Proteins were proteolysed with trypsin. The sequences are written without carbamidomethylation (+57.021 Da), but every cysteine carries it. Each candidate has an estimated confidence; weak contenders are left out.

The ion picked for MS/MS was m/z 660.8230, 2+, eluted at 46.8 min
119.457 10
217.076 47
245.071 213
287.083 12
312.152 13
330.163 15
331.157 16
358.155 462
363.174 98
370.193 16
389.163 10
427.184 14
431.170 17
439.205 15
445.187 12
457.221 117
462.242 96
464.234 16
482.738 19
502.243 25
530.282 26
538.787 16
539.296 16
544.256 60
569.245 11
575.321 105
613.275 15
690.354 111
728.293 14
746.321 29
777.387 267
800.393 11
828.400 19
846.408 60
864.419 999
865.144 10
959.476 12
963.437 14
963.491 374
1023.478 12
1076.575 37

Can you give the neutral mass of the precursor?
Using (m/z − 1.00728) × 2, the mass is 1319.631 Da.

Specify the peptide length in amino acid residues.
12 residues long.

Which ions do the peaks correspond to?
b2: 245.071
a3: 330.163
b3: 358.155
y3: 363.174
VSSD internal: 389.163
b4: 457.221
y4: 462.242
y10-NH3^2+: 530.282
y10^2+: 538.787
b5: 544.256
y5: 575.321
b6-H2O: 613.275
y6: 690.354
b7-H2O: 728.293
b7: 746.321
y7: 777.387
y8-H2O: 846.408
y8: 864.419
y9: 963.491
y10: 1076.575

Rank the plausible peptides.
DEIVSSDIVGMR (prob. 99%)

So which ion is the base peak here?
At m/z 864.419 the ion is y8, which denotes the last 8 residues (SSDIVGMR), charge 1+.

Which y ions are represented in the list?
y3, y4, y5, y6, y7, y8, y9 and y10.

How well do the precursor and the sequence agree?
We calculate m/z 660.8268, so the error is -5.8 ppm.